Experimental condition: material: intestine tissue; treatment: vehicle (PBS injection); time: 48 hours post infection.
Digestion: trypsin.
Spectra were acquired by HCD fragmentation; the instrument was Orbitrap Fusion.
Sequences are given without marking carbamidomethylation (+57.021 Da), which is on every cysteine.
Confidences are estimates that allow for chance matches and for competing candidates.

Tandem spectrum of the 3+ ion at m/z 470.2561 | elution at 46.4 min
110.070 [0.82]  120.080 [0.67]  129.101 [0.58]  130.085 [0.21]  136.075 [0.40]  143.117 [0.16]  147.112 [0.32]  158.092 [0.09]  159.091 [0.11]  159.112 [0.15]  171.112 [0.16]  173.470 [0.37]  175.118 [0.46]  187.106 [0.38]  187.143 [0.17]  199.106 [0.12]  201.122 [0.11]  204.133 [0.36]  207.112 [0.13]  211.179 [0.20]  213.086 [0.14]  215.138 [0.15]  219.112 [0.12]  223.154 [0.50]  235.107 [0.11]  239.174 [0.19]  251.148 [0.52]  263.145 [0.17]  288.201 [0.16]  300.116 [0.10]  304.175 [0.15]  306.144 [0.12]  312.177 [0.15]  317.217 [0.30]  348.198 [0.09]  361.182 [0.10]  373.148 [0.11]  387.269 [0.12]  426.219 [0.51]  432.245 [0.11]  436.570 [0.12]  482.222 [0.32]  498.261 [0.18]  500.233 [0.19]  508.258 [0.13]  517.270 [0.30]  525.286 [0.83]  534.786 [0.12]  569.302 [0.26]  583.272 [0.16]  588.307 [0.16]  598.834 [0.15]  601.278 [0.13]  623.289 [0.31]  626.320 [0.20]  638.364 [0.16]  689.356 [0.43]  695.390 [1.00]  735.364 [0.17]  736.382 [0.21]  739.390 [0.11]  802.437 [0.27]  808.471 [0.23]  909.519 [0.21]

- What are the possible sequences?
  TPDSVTIGIVNHR, probability 99%

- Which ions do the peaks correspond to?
  y1 at 175.118, y2 at 312.177, y3 at 426.219, y4 at 525.286, y4 2+ at 263.145, y5 at 638.364, y6 at 695.390, y6 2+ at 348.198, y7 at 808.471, y8 at 909.519, y12 3+ at 436.570, b2 at 199.106, b5 at 500.233, b6 at 601.278, y1-NH3 at 158.092, y4-NH3 at 508.258, b5-H2O at 482.222, b6-H2O at 583.272, a2 at 171.112, internal-PDS at 300.116, immonium H at 110.070